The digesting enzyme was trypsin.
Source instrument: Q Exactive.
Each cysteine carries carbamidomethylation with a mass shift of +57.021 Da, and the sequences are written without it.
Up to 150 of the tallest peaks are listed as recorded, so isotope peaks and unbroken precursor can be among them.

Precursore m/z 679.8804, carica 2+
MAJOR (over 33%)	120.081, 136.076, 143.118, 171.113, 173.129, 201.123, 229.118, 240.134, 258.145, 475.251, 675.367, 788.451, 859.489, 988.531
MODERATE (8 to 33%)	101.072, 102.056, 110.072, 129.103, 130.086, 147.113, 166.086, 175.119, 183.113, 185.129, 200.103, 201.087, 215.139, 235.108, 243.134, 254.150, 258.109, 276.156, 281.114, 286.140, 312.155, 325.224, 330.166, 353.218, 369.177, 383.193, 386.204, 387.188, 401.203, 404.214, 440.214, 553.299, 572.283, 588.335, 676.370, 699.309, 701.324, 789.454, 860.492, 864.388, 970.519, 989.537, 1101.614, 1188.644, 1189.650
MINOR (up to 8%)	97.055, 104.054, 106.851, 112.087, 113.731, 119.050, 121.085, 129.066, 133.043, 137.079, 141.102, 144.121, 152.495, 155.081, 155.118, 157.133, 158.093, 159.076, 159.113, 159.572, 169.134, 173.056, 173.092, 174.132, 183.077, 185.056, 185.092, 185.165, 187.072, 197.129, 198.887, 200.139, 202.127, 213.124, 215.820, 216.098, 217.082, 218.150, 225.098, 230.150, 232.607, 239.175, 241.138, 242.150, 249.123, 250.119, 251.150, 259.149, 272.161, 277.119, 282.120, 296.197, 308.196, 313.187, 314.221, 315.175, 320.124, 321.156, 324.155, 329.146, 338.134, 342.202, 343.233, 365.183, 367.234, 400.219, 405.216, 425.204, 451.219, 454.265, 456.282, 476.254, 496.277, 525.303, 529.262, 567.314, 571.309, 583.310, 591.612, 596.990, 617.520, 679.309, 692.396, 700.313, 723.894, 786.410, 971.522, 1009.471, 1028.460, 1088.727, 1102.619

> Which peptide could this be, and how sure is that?
GLSLEALSLAQEK
Conf.: 99%

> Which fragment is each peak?
101.072: imm. Q
102.056: imm. E
129.103: y1-H2O
130.086: y1-NH3
143.118: a2
144.121: a2 13C
147.113: y1
157.133: int AL-CO
171.113: b2
173.092: int EA-CO
173.129: int LS-CO
174.132: int LS-CO 13C
183.077: int EA-H2O
183.113: int LS-H2O
185.129: int AL
200.103: int AQ
201.087: int EA
201.123: int LS
202.127: int LS 13C
215.139: int LE-CO
230.150: a3
240.134: b3-H2O
241.138: b3-H2O 13C
243.134: int LE
254.150: int ALS-H2O
258.109: int QE
258.145: b3
259.149: b3 13C
272.161: int ALS
276.156: y2
312.155: int SLE-H2O
313.187: int LAQ
329.146: int AQE
330.166: int SLE
353.218: b4-H2O
386.204: y3-H2O
387.188: y3-NH3
400.219: int SLAQ
401.203: int SLEA
404.214: y3
405.216: y3 13C
475.251: y4
476.254: y4 13C
553.299: b6-H2O
571.309: b6
588.335: y5
675.367: y6
676.370: y6 13C
788.451: y7
789.454: y7 13C
859.489: y8
860.492: y8 13C
970.519: y9-H2O
971.522: y9-H2O 13C
988.531: y9
989.537: y9 13C
1101.614: y10
1102.619: y10 13C
1188.644: y11
1189.650: y11 13C

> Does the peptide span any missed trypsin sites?
No site was missed.

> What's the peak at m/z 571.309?
mz=571.309; ion=b6; description=the first 6 residues (GLSLEA), charge 1+

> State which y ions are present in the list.
y1, y2, y3, y4, y5, y6, y7, y8, y9, y10 and y11.

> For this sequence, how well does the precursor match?
The theoretical m/z is 679.8799, which gives an error of +0.7 ppm.